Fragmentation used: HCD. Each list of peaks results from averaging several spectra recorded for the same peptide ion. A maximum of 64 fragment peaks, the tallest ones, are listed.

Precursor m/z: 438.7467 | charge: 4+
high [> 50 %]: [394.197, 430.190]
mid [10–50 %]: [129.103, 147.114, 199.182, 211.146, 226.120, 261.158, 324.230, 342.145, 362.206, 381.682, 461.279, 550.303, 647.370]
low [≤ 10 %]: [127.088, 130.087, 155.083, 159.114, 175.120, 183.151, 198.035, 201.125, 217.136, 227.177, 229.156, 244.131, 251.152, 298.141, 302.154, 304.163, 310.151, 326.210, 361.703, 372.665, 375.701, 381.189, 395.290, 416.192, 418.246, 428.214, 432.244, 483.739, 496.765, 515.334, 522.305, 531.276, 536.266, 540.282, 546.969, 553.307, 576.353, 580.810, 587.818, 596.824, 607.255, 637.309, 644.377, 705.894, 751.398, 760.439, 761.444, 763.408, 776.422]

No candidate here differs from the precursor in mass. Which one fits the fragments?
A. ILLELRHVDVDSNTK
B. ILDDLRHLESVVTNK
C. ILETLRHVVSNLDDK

Final answer: B, ILDDLRHLESVVTNK. b and y ions matched: 5 for A, 12 for B and 5 for C.

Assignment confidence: 99%
Interpreted peaks:
129.103  y1-18
130.087  y1-17
147.114  y1
199.182  a2
227.177  b2
244.131  y2-17
261.158  y2
362.206  y3
432.244  b7^2
461.279  y4
546.969  y14^3
553.307  b9^2
587.818  b10-18^2
596.824  b10^2
705.894  y12^2
763.408  y13^2
776.422  y7